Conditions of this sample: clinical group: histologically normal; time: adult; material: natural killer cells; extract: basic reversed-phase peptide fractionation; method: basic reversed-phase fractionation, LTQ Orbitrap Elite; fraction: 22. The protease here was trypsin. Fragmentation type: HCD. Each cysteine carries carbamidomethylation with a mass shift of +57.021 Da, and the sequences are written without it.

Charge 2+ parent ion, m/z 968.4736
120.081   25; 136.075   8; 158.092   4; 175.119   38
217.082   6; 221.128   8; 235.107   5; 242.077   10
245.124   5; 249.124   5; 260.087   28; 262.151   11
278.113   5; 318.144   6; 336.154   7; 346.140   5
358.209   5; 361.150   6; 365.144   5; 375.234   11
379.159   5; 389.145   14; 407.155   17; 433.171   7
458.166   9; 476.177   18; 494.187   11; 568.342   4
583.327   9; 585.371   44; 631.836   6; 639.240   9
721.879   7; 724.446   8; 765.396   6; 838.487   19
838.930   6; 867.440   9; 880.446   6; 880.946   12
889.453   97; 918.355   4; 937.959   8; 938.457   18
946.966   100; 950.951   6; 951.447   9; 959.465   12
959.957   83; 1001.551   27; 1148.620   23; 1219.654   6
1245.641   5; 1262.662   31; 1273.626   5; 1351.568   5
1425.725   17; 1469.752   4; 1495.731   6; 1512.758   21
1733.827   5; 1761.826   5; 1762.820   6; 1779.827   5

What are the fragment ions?
y1 at 175.119; y2 at 262.151; y3 at 375.234; y5 at 585.371; y9^2+ at 583.327; y11^2+ at 721.879; y12^2+ at 765.396; y13^2+ at 838.930; y14^2+ at 889.453; b2 at 260.087; b3 at 407.155; b4 at 494.187; b7 at 918.355; b10 at 1351.568; b14 at 1761.826; y1-NH3 at 158.092; y2-NH3 at 245.124; y3-NH3 at 358.209; y5-NH3 at 568.342; y6-NH3 at 724.446; y7-NH3 at 838.487; y8-NH3 at 1001.551; y9-NH3 at 1148.620; y10-NH3 at 1262.662; y10-NH3^2+ at 631.836; y11-NH3 at 1425.725; y12-NH3 at 1512.758; y14-H2O^2+ at 880.446; y14-NH3^2+ at 880.946; b2-H2O at 242.077; b3-H2O at 389.145; b4-H2O at 476.177; b5-H2O at 639.240; a3 at 379.159; a14 at 1733.827; precursor-H2O^2+ at 959.465; precursor-NH3^2+ at 959.957; internal TF-CO at 221.128; internal FS at 235.107; internal TF at 249.124; internal YN at 278.113; internal TFS-H2O at 318.144; internal TFS at 336.154; internal SYN at 365.144; imm(F) at 120.081; imm(Y) at 136.075; b14 iso1 at 1762.820

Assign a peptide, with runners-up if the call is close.
1. (carb)-DTFSYNFYNRPILSR, probability 99%